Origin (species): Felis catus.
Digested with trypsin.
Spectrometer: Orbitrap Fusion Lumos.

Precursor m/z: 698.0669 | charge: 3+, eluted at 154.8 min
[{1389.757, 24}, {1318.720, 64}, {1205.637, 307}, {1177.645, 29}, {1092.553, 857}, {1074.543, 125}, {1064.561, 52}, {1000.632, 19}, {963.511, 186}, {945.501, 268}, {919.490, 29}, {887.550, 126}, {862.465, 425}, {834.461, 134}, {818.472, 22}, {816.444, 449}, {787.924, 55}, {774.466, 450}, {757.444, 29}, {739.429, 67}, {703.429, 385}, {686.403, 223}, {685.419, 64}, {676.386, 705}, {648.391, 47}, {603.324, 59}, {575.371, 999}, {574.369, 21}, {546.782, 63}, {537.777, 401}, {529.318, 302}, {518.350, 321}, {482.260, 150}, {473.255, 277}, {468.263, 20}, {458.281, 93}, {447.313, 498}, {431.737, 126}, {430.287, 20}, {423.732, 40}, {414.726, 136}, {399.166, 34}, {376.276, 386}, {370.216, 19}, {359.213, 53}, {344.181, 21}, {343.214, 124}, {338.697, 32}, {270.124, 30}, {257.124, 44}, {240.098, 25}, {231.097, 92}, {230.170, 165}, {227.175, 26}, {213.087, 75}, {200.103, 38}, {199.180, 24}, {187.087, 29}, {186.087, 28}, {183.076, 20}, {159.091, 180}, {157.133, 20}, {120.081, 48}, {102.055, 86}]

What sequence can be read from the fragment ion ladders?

Precursor: m/z 698.0669; charge: 3+; neutral mass: 2091.179 Da.

Series: y; read from: C-terminus; start: water plus a proton (19.018):
y1 376.276: +357.258 = K(+229.16)
y2 447.313: +71.037 = A
y3 518.350: +71.037 = A
y4 575.371: +57.021 = G
y5 703.429: +128.058 = Q
y6 774.466: +71.037 = A
y7 887.550: +113.084 = L/I
y8 1000.632: +113.082 = L/I
Gap between the last y ion and the whole peptide (MH+): 1091.55 = a gap, left open

b series | from N-terminus | start H+ (1.007):
b1 359.213: +358.206 = E with the terminal +229.16
b2 458.281: +99.068 = V
b3 529.318: +71.037 = A
b4 676.386: +147.068 = F
b5 862.465: +186.079 = W
b6 963.511: +101.046 = T
b7 1092.553: +129.042 = E
b8 1205.637: +113.084 = L/I
b9 1318.720: +113.083 = L/I
b10 1389.757: +71.037 = A

Matched peptide: [TMT6plex]-EVAFWTELLAQGAAK[TMT6plex]. Calculated mass: 2091.177 Da. The steps do not tell L from I, so the letters chosen there are not shown by the ladders.

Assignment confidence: near certain
Marked peaks:
y1: 376.276
y2: 447.313
y3: 518.350
y4: 575.371
y5: 703.429
y6: 774.466
y7: 887.550
y8: 1000.632
b1: 359.213
b2: 458.281
b3: 529.318
b4: 676.386
b5: 862.465
b6: 963.511
b7: 1092.553
b8: 1205.637
b9: 1318.720
b10: 1389.757
y5-NH3: 686.403
y6-NH3: 757.444
b6-H2O: 945.501
b7-H2O: 1074.543
a2: 430.287
a4: 648.391
a7: 1064.561
a8: 1177.645
internal QG: 186.087
internal LL-CO: 199.180
internal AQ: 200.103
internal TE-H2O: 213.087
internal LL: 227.175
internal TE: 231.097
internal AQG: 257.124
internal TEL: 344.181
immonium E: 102.055
immonium F: 120.081
immonium W: 159.091
intact tag: 230.170